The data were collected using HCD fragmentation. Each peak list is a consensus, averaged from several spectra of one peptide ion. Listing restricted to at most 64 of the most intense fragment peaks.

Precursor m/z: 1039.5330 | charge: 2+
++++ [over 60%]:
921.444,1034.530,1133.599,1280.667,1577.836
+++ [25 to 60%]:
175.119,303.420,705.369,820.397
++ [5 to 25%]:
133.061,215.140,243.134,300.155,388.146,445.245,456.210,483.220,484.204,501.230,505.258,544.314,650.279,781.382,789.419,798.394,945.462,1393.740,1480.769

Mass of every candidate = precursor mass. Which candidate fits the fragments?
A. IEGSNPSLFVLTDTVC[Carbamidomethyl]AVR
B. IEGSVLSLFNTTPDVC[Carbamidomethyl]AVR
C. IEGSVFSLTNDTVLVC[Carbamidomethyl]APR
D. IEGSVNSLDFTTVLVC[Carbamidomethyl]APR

A - IEGSNPSLFVLTDTVC[Carbamidomethyl]AVR.

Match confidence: 99%
Peak identities:
| m/z | ion |
|---|---|
| 175.119 | y1 |
| 215.140 | a2 |
| 243.134 | b2 |
| 300.155 | b3 |
| 388.146 | internal EGSN |
| 445.245 | internal PSLF |
| 483.220 | b5-H2O |
| 484.204 | b5-NH3 |
| 501.230 | b5 |
| 505.258 | y4 |
| 544.314 | internal PSLFV |
| 705.369 | y6 |
| 781.382 | b8-NH3 |
| 789.419 | y14++ |
| 798.394 | b8 |
| 820.397 | y7 |
| 921.444 | y8 |
| 945.462 | b9 |
| 1034.530 | y9 |
| 1133.599 | y10 |
| 1280.667 | y11 |
| 1393.740 | y12 |
| 1480.769 | y13 |
| 1577.836 | y14 |